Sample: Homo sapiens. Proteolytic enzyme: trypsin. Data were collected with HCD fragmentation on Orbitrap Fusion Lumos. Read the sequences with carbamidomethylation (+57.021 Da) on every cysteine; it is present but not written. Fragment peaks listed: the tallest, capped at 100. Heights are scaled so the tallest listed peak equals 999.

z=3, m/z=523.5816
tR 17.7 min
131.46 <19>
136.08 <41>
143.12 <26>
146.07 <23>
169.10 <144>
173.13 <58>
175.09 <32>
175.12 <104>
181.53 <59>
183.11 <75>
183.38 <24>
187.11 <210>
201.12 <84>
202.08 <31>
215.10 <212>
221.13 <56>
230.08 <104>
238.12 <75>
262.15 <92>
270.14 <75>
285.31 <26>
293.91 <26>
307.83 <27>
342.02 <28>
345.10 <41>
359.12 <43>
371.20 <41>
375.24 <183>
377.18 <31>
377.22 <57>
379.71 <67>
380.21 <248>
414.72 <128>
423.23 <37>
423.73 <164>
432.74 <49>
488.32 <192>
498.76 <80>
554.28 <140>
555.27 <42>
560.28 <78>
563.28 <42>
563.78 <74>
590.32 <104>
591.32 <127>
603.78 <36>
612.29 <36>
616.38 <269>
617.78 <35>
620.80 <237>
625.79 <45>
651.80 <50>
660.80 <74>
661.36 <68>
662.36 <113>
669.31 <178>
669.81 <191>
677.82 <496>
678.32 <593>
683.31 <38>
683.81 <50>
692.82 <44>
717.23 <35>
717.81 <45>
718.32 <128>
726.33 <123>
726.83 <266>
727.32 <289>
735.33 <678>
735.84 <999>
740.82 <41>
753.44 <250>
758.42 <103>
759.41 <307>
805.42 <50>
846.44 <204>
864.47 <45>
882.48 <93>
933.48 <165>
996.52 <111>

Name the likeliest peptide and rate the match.
VDNDENEHQLSLR, probability 99%

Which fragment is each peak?
y1 +R = 175.12 | y3 +SL = 375.24 | y4 +L = 488.32 | y5 +Q = 616.38 | y6 +H = 753.44 | y6^2+ = 377.22 | y7 +E = 882.48 | y8 +N = 996.52 | y8^2+ = 498.76 | y9^2+ +E = 563.28 | y10^2+ +D = 620.80 | y11^2+ +N = 677.82 | y12^2+ +D = 735.33 | b2 +VD = 215.10 | y7-H2O = 864.47 | y7-H2O^2+ = 432.74 | y9-H2O^2+ = 554.28 | y10-NH3^2+ = 612.29 | y11-NH3^2+ = 669.31 | y12-H2O^2+ = 726.33 | y12-NH3^2+ = 726.83 | a2 = 187.11 | LS-CO internal = 173.13 | LS-H2O internal = 183.11 | LS internal = 201.12 | DN-CO internal = 202.08 | DN internal = 230.08 | DND internal = 345.10 | NDE internal = 359.12 | y11-NH3^2+ 13C = 669.81 | y11^2+ 13C = 678.32 | y12-NH3^2+ 13C = 727.32 | y12^2+ 13C = 735.84

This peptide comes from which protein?
Nucleophosmin (NPM1, P06748), residues 33 to 45.

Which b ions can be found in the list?
b2.